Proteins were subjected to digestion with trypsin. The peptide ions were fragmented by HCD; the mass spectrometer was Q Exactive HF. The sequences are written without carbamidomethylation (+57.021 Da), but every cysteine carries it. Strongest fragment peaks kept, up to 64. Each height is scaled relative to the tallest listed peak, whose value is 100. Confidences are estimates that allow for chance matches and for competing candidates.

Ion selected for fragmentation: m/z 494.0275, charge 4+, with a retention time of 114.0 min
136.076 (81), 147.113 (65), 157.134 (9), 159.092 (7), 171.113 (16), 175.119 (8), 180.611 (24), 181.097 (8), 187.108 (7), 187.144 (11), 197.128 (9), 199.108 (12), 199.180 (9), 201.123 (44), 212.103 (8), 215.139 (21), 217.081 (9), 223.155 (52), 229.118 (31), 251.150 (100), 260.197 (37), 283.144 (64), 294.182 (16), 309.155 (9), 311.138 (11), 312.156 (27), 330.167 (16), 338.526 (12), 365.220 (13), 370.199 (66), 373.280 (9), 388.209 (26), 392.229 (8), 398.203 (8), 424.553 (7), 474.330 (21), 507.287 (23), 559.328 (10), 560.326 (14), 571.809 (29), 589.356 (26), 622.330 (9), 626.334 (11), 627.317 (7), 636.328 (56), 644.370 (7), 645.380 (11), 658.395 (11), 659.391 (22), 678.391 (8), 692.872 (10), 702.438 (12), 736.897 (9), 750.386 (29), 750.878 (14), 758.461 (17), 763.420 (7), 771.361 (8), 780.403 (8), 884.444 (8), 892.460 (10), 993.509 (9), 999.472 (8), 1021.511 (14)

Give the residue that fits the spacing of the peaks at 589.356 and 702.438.
Subtraction gives 113.082, which matches the residue mass of leucine or isoleucine (L/I) (113.084).

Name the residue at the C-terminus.
Lysine, symbol K.

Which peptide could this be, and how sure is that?
HLHLAIRGDEELDTLIK (99%)

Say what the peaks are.
- 251.150: b2
- 370.199: b3-H2O
- 147.113: y1
- 636.328: b11(2+)
- 223.155: a2
- 201.123: internal LD-CO
- 260.197: y2
- 229.118: internal LD
- 571.809: b10(2+)
- 750.386: b13(2+)
- 312.156: internal LDT-H2O
- 388.209: b3
- 589.356: y5
- 507.287: b9(2+)
- 474.330: y4
- 215.139: internal TL
- 330.167: internal LDT
- 338.526: b9(3+)
- 702.438: y6
- 187.144: y3(2+)
- 692.872: b12(2+)
- 736.897: y13(2+)
- 197.128: internal TL-H2O
- 373.280: y3
- 217.081: internal DT
- 627.317: b11-H2O(2+)
- 424.553: b11(3+)

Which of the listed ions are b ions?
b2, b3, b9, b10, b11, b12 and b13.

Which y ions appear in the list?
y1, y2, y3, y4, y5, y6 and y13.